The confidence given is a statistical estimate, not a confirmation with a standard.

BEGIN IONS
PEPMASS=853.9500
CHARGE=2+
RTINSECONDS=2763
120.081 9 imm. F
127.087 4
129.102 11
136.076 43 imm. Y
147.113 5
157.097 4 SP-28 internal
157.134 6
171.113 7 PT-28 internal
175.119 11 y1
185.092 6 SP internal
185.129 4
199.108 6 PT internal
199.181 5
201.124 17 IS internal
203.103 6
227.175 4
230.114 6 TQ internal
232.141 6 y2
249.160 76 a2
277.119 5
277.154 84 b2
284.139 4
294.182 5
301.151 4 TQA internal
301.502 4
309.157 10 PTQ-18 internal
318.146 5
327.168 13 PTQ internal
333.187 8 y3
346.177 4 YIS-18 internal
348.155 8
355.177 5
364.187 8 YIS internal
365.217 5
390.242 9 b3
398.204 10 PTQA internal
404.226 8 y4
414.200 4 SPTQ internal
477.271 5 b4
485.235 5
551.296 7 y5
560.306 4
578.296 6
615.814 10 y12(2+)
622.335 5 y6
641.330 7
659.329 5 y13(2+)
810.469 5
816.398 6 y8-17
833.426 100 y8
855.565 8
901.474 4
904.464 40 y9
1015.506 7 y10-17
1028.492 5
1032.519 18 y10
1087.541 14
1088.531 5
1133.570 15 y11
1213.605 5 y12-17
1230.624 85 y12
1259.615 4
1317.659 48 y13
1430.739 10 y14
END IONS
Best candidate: LYISPTQAPNAFATGR
Certainty: 99%
Runners-up: -
PTMs: none
Molecular formula: C77H119N21O23
Calculated monoisotopic mass: 1705.8788 Da
Share of listed intensity explained: 82%
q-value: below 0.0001
Source protein: Protease HtpX homolog (htpX, A0ABY6I9T8)
Position in protein: 90-105
Organism: Streptomyces peucetius
Order taken from the database: L1-Y2, P9-N10

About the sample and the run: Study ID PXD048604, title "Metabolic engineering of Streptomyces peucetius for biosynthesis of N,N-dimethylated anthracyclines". The sample is from Streptomyces peucetius subsp. caesius. Protease: trypsin. Instrument = Q Exactive HF; fragmentation = HCD.